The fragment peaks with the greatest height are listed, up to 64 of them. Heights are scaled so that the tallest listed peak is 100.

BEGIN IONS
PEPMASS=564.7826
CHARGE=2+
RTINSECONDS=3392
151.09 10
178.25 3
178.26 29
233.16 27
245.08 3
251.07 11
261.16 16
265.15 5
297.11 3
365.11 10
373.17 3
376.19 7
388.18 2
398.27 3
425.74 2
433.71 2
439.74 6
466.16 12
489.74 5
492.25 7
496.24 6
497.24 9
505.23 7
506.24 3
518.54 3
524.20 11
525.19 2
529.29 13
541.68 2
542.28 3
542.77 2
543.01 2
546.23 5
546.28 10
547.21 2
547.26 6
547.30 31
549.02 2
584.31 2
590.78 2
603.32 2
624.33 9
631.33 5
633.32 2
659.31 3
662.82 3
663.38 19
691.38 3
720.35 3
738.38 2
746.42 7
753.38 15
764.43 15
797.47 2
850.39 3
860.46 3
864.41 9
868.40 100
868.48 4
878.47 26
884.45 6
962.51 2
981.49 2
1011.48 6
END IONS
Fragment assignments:
* 233.16 = a2
* 245.08 = int. DE
* 261.16 = b2
* 265.15 = y2
* 373.17 = int. DEK
* 376.19 = b3
* 496.24 = y5
* 497.24 = b9-H2O(2+)
* 505.23 = b4
* 506.24 = b9(2+)
* 624.33 = y6
* 633.32 = b5
* 720.35 = b6
* 753.38 = y7
* 850.39 = y8-H2O
* 864.41 = b8
* 868.40 = y8
* 981.49 = y9
* 1011.48 = b9
Proposed sequence: FLDEKSGSFV (prob. 99%)
Mods: none; Chemical formula: C52H77N11O17; Calculated mass: 1127.5499 Da; Matched intensity: 43%; Protein's organism: Homo sapiens; Measured neutral mass: 1127.551 Da

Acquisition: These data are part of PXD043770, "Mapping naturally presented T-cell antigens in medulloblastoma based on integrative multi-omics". Species sampled: Homo sapiens. Sample details: material: brain tumor tissue; clinical group: medulloblastoma; extract: HLA class I immunoprecipitation (W6/32). Peptides analyzed as is, no protease digest. For these measurements the instrument was Orbitrap Fusion Lumos and fragmentation was done by CID.